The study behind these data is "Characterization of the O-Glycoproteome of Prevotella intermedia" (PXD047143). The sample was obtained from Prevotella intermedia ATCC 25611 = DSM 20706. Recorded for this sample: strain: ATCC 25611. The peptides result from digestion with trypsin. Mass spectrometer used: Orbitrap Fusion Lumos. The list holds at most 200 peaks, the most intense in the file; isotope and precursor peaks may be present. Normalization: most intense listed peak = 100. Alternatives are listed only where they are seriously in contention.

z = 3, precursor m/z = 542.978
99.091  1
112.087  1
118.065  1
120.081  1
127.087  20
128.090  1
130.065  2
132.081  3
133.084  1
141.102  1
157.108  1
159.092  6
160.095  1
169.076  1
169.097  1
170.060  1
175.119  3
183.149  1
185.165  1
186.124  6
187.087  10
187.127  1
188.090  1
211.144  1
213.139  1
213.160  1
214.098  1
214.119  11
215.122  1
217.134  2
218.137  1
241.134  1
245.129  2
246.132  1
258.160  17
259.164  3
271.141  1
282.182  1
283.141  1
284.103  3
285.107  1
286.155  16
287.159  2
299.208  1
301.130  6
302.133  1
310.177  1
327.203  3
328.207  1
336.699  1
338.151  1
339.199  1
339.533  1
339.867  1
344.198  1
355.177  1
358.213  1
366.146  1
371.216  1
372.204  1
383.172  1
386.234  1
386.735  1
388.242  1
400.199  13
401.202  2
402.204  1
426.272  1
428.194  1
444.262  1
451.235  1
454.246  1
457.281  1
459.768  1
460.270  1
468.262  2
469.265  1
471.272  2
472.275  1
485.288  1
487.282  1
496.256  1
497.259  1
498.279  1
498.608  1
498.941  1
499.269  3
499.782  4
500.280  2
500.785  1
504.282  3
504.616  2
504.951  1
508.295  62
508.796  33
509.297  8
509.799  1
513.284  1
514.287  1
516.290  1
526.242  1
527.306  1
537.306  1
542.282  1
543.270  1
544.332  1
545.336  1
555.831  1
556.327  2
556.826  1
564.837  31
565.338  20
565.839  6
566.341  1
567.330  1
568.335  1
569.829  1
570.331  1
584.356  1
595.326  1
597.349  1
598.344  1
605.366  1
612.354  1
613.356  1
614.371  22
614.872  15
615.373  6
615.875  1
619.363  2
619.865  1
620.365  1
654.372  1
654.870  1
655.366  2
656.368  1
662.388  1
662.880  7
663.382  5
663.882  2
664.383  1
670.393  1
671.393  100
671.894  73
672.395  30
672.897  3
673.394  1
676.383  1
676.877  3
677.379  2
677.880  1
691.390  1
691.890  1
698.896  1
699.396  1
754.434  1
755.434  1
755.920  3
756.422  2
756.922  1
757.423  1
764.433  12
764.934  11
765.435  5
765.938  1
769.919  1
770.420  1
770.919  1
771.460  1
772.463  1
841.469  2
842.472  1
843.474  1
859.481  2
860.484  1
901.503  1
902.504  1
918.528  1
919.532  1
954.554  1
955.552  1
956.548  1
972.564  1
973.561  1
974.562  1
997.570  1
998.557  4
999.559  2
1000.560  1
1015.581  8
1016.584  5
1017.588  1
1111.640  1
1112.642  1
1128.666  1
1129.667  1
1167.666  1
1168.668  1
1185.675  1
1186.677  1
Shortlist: unassigned
Precursor neutral mass: 1625.912 Da